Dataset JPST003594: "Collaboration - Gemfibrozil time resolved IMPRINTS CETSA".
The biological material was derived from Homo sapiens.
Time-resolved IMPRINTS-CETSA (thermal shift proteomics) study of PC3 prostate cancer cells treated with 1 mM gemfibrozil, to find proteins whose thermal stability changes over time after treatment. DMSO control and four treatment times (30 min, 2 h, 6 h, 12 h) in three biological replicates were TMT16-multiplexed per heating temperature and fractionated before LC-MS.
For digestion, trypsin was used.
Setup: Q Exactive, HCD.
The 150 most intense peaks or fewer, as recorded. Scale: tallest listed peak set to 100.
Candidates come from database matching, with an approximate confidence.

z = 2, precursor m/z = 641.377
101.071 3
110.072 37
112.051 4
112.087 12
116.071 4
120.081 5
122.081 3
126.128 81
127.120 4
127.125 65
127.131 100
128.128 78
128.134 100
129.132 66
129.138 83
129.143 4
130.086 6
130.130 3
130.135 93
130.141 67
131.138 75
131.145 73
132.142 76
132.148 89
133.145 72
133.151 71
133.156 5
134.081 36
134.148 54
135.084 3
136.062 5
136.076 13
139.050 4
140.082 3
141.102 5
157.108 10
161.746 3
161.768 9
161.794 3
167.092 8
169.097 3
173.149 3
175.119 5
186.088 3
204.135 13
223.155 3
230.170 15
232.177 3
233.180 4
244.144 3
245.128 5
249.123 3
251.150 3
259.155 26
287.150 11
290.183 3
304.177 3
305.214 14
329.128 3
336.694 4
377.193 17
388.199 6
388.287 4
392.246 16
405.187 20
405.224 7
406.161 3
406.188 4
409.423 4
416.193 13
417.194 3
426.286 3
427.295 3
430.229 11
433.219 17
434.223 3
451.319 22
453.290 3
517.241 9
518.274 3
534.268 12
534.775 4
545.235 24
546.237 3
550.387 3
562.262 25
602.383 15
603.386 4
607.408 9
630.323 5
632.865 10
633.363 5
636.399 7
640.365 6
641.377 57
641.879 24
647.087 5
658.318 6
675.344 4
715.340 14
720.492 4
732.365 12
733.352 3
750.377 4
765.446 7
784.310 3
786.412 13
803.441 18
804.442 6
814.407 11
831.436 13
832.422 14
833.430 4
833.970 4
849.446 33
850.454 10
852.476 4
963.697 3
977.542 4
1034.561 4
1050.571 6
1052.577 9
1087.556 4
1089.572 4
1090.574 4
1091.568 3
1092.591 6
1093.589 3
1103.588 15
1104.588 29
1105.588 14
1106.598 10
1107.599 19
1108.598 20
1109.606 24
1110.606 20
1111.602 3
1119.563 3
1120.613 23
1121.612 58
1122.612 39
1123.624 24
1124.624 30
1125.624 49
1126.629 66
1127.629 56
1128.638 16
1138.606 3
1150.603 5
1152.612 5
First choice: RFEELGVK[TMTpro]
How sure: 98%
Not ruled out: none
Chemical formula: C52[13C]7H97N13[15N]2O16 | Theoretical neutral mass: 1280.7413 Da | Explained intensity: 60% | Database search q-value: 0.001 | Order taken from the database: R1-F2
Fragment ions: 128.134 (reporter ion) | 127.131 (reporter ion) | 130.135 (reporter ion) | 132.148 (reporter ion) | 129.138 (reporter ion) | 126.128 (reporter ion) | 128.128 (reporter ion) | 132.142 (reporter ion) | 131.138 (reporter ion) | 131.145 (reporter ion) | 133.145 (reporter ion) | 133.151 (reporter ion) | 130.141 (reporter ion) | 129.132 (reporter ion) | 127.125 (reporter ion) | 641.377 (precursor²⁺) | 134.148 (reporter ion) | 562.262 (b4) | 641.879 (precursor²⁺+i) | 545.235 (b4-NH3) | 451.319 (y1) | 803.441 (a7) | 433.219 (b3) | 715.340 (b6-NH3) | 305.214 (whole tag) | 831.436 (b7) | 416.193 (b3-NH3) | 112.087 (imm(R-NH3)) | 534.268 (a4) | 732.365 (b6) | 814.407 (b7-NH3) | 287.150 (b2-NH3) | 632.865 (precursor-NH3²⁺) | 607.408 (y3) | 405.224 (a3) | 658.318 (b5-NH3) | 804.442 (a7+i) | 633.363 (precursor-NH3²⁺+i) | 120.081 (imm(F)) | 133.156 (reporter ion) | 127.120 (reporter ion) | 675.344 (b5) | 720.492 (y4) | 129.143 (reporter ion) | 550.387 (y2) | 130.130 (reporter ion) | 434.223 (b3+i) | 546.237 (b4-NH3+i) | 417.194 (b3-NH3+i) | 304.177 (b2)